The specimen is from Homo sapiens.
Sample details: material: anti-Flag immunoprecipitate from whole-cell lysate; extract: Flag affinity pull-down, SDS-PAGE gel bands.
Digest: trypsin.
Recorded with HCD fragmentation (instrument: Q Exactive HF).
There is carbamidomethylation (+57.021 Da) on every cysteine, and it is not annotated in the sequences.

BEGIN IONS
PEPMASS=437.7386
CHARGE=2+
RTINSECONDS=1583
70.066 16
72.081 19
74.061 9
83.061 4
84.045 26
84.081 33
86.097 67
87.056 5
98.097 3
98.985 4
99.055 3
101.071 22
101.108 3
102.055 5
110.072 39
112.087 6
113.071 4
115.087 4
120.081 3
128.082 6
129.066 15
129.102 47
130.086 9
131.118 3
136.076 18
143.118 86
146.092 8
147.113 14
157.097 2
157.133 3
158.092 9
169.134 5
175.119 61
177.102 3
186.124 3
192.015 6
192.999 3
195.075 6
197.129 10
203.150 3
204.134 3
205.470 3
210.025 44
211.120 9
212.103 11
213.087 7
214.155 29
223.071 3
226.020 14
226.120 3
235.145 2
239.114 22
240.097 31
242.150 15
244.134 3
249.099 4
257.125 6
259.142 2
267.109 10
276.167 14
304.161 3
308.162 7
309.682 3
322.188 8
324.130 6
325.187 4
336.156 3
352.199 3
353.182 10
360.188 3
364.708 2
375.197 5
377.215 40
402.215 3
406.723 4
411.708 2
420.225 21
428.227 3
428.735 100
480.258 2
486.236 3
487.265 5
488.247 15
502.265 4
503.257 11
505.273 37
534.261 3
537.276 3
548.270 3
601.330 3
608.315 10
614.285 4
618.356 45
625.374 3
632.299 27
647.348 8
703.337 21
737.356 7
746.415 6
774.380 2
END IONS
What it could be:
1. QQLQTTR [0.90]
Mods: none | Molecular formula: C35H63N13O13 | Share of listed intensity explained: 47% | Bond coverage: 6 of 6 | Order taken from the database: none
Fragment matches:
y1 175.119
y2 276.167
y3 377.215
y4 505.273
y5 618.356
y5^2+ 309.682
y6 746.415
b2 257.125
y1-17 158.092
y2-17 259.142
y3-17 360.188
y4-18 487.265
y4-17 488.247
y4-18^2+ 244.134
y5-17 601.330
y6-18^2+ 364.708
b2-18 239.114
b2-17 240.097
b3-18 352.199
b3-17 353.182
b4-18 480.258
a1 101.071
precursor-18^2+ 428.735
internal QL-28 214.155
internal QL 242.150
imm T 74.061
imm Q-17 84.045
imm L/I 86.097
imm R-17 112.087